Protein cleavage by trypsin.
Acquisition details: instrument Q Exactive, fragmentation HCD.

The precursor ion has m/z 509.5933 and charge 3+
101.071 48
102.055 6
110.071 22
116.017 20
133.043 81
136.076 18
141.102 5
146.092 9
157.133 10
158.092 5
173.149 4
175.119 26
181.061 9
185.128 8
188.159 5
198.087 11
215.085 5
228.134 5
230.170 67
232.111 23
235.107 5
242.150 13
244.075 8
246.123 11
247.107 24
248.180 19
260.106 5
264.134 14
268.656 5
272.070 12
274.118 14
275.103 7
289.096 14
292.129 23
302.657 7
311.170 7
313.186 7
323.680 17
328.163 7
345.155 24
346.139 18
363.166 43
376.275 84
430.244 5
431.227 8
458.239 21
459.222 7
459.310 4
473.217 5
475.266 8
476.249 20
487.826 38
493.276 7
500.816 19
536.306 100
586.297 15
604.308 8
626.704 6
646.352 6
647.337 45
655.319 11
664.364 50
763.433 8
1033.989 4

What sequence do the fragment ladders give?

For precursor m/z 509.5933 and charge 3+: neutral mass 1525.758 Da.

Starting from water plus a proton (19.018), the y series reads from the C-terminus:
y1 376.275: +357.257 = K(+229.16)
y2 536.306: +160.031 = C(+57.02)
y3 664.364: +128.058 = Q
y4 763.433: +99.069 = V
MH+ minus the last y ion: 763.33 = a gap, left open

b series, reading in from the N-terminus, initial value a proton (1.007):
b2 292.129: +291.122 = possibly Q + Y (order not shown)
b3 363.166: +71.037 = A
b4 476.249: +113.083 = L/I
b5 604.308: +128.059 = Q

Joining the ladders at b 604.308 and y 763.433: 160.03 = C(+57.02)

Together the steps give <291.122>ALQC[Carbamidomethyl]VQC[Carbamidomethyl]K[TMT6plex], with each open stretch written as its mass. L is written for L/I.

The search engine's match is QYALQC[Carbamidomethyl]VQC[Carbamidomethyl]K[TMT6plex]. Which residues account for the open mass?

Gap 291.122 -> QY (291.122)
The peptide's calculated mass is 1525.758 Da.

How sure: 99%
Peak assignments: 376.275 y1, 536.306 y2, 268.656 y2++, 664.364 y3, 763.433 y4, 292.129 b2, 363.166 b3, 476.249 b4, 604.308 b5, 646.352 y3-H2O, 647.337 y3-NH3, 274.118 b2-H2O, 275.103 b2-NH3, 345.155 b3-H2O, 346.139 b3-NH3, 458.239 b4-H2O, 459.222 b4-NH3, 586.297 b5-H2O, 101.071 a1, 264.134 a2, 157.133 int AL-CO, 185.128 int AL, 228.134 int VQ, 232.111 int C[Carbamidomethyl]V-CO, 235.107 int YA, 242.150 int LQ, 260.106 int C[Carbamidomethyl]V, 289.096 int QC[Carbamidomethyl], 313.186 int ALQ, 473.217 int ALQC[Carbamidomethyl], 133.043 imm. C(cam), 136.076 imm. Y, 230.170 whole tag